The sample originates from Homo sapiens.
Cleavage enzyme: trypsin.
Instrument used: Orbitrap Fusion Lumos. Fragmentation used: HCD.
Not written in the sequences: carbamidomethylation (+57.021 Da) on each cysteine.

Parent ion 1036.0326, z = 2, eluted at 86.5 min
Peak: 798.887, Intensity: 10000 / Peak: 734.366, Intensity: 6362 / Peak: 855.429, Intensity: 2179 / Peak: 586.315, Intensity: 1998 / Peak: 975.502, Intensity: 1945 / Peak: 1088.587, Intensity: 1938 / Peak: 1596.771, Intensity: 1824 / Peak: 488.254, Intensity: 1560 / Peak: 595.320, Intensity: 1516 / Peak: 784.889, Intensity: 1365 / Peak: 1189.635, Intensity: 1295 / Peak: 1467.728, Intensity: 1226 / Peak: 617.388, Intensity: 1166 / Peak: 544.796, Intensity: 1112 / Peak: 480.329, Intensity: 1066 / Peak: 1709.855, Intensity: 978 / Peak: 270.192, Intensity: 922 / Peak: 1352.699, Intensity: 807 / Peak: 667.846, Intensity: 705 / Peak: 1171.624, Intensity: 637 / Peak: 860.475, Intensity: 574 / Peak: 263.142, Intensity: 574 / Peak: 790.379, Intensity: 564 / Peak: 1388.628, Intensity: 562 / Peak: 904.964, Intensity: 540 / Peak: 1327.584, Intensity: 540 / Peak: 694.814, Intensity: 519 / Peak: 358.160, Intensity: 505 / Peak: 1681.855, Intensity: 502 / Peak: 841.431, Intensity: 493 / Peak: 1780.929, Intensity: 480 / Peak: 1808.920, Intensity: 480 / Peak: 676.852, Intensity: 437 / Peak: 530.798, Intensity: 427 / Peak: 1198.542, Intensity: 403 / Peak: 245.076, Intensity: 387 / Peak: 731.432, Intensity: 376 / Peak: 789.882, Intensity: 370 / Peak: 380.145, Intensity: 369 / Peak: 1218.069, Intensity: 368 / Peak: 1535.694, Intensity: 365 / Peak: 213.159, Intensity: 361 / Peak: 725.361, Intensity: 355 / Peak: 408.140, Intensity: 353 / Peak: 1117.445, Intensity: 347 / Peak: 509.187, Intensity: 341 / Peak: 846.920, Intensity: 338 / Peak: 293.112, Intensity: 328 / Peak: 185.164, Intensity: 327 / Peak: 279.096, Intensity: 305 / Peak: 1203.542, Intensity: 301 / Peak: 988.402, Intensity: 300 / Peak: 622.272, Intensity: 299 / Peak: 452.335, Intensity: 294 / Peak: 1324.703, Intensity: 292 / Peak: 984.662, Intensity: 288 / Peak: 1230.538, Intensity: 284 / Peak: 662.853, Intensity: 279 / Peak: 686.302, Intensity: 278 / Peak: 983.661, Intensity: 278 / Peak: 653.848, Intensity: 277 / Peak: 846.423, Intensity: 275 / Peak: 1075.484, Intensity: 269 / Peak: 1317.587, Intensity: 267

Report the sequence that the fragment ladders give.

For the precursor at m/z 1036.0326 in charge state 2+, the neutral mass is 2070.051 Da.

The b series is read from the N-terminus and starts from a proton (1.007):
b2 270.192: +269.185 = possibly L/I + R
b4 480.329: +210.137 = possibly L/I + P
b5 617.388: +137.059 = H
b6 731.432: +114.044 = N
b7 860.475: +129.043 = E
b8 975.502: +115.027 = D
b9 1088.587: +113.085 = L/I
b10 1189.635: +101.048 = T
b11 1352.699: +163.064 = Y
b12 1467.728: +115.029 = D
b13 1596.771: +129.043 = E
b14 1709.855: +113.084 = L/I
b15 1808.920: +99.065 = V
From the final b ion to the whole peptide (MH+ minus water): 244.13 = possibly F + P, or L/I + M

From these steps alone: [269.185 Da][210.137 Da]HNEDLTYDELV[244.13 Da]. Leu and Ile weigh the same, so both are written L.

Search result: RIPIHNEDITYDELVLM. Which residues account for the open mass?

269.185 Da is RI, whose residues add up to 269.185.
210.137 Da is PI, whose residues add up to 210.137.
244.13 Da is LM, whose residues add up to 244.125.
Peptide mass: 2070.046 Da (calculated).

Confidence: near certain, 99%
Fragment assignments: 185.164 = internal LV-CO, 213.159 = internal LV, 245.076 = internal ED, 263.142 = y2+, 270.192 = b2+, 279.096 = internal YD, 358.160 = internal EDI, 380.145 = internal TYD, 408.140 = internal YDE, 452.335 = a4+, 480.329 = b4+, 488.254 = b8++, 509.187 = internal TYDE, 544.796 = b9++, 586.315 = b10-H2O++, 595.320 = b10++, 617.388 = b5+, 667.846 = b11-H2O++, 676.852 = b11++, 725.361 = b12-H2O++, 731.432 = b6+, 734.366 = b12++, 789.882 = b13-H2O++, 790.379 = b13-NH3++, 798.887 = b13++, 846.423 = b14-H2O++, 846.920 = b14-NH3++, 855.429 = b14++, 860.475 = b7+, 904.964 = b15++, 975.502 = b8+, 1088.587 = b9+, 1171.624 = b10-H2O+, 1189.635 = b10+, 1324.703 = a11+, 1352.699 = b11+, 1467.728 = b12+, 1596.771 = b13+, 1681.855 = a14+, 1709.855 = b14+, 1780.929 = a15+, 1808.920 = b15+